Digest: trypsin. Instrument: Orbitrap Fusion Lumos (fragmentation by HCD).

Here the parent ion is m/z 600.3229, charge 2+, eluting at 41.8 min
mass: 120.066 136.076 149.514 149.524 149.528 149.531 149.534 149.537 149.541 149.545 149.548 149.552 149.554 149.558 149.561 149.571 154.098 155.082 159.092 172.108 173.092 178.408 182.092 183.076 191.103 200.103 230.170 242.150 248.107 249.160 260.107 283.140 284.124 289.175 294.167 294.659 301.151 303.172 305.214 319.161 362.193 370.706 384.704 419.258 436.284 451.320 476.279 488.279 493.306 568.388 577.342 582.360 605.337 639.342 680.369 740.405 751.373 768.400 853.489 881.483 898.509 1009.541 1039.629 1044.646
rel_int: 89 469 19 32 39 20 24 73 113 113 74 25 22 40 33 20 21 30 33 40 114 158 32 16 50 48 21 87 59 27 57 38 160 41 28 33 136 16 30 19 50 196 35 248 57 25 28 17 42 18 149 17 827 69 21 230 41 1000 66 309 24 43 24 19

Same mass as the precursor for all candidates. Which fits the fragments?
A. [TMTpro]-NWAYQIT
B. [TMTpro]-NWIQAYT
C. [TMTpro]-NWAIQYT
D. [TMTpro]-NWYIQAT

Answer: D
Matched b and y ions by option: 3 for A, 3 for B, 3 for C and 8 for D.

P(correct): 0.99
What each peak is:
120.066 y1
136.076 immonium Y
159.092 immonium W
172.108 int. QA-CO
173.092 y2-H2O
191.103 y2
200.103 int. QA
242.150 int. IQ
301.151 y3-H2O
305.214 cleaved tag
319.161 y3
419.258 b1
577.342 a2
605.337 b2
740.405 a3
751.373 b3-NH3
768.400 b3
853.489 a4
881.483 b4
1009.541 b5